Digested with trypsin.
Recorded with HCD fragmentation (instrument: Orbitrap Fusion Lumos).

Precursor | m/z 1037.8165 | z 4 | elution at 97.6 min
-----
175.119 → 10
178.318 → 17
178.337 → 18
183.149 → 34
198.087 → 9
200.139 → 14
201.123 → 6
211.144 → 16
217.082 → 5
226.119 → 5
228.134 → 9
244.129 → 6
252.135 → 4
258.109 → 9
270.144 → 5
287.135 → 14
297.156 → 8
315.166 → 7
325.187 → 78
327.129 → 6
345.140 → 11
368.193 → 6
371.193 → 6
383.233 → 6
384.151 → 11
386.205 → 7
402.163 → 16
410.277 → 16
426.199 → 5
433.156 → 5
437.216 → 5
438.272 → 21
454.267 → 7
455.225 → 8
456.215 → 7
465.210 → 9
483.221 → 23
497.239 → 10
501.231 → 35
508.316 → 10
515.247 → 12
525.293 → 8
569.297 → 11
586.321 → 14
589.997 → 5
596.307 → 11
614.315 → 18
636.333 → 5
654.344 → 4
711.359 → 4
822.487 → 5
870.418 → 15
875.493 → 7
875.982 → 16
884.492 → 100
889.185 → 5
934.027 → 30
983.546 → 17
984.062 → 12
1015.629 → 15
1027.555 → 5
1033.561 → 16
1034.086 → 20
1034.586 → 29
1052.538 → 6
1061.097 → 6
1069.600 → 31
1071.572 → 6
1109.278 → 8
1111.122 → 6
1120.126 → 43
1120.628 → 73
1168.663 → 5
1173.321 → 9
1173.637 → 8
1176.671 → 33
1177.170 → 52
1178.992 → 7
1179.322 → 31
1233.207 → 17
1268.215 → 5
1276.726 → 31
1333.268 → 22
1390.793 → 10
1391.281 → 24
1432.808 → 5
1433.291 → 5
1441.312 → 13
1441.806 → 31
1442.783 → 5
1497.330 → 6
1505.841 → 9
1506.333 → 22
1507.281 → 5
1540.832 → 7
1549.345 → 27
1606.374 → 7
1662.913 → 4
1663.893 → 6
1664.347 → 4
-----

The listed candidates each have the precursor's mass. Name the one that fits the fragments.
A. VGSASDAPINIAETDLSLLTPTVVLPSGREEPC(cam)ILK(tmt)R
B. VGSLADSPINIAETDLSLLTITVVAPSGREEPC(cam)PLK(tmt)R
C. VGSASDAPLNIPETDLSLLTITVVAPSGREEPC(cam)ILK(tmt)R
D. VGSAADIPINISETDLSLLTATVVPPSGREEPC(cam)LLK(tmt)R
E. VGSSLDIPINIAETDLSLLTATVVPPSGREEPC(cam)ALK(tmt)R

D - VGSAADIPINISETDLSLLTATVVPPSGREEPC(cam)LLK(tmt)R.

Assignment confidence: 99%
Peak identities: 175.119 (y1), 1015.629 (y6), 508.316 (y6++), 525.293 (y11+++), 884.492 (y13++), 589.997 (y13+++), 934.027 (y14++), 1034.086 (y16++), 1069.600 (y17++), 1120.126 (y18++), 1176.671 (y19++), 1233.207 (y20++), 822.487 (y20+++), 1276.726 (y21++), 1333.268 (y22++), 889.185 (y22+++), 1390.793 (y23++), 1441.312 (y24++), 1505.841 (y25++), 1549.345 (y26++), 1662.913 (y28++), 1178.992 (y30+++), 244.129 (b3), 315.166 (b4), 386.205 (b5), 501.231 (b6), 614.315 (b7), 711.359 (b8), 875.493 (y13-H2O++), 875.982 (y13-NH3++), 1061.097 (y17-NH3++), 1111.122 (y18-H2O++), 1268.215 (y21-NH3++), 1432.808 (y24-NH3++), 1497.330 (y25-NH3++), 1540.832 (y26-NH3++), 226.119 (b3-H2O), 297.156 (b4-H2O), 368.193 (b5-H2O), 483.221 (b6-H2O), 596.307 (b7-H2O), 586.321 (a7), 1033.561 (parent-NH3++++), 183.149 (int. IP-CO), 200.139 (int. IN-CO), 201.123 (int. IS), 211.144 (int. IP), 217.082 (int. SE), 228.134 (int. IN), 258.109 (int. AAD), 287.135 (int. GSAA), 325.187 (int. PIN), 345.140 (int. SAAD), 371.193 (int. AADI), 433.156 (int. SETD), 438.272 (int. IPIN), 654.344 (int. PINISE), 1034.586 (y16++ 13C), 1120.628 (y18++ 13C), 1177.170 (y19++ 13C), 1441.806 (y24++ 13C), 1506.333 (y25++ 13C)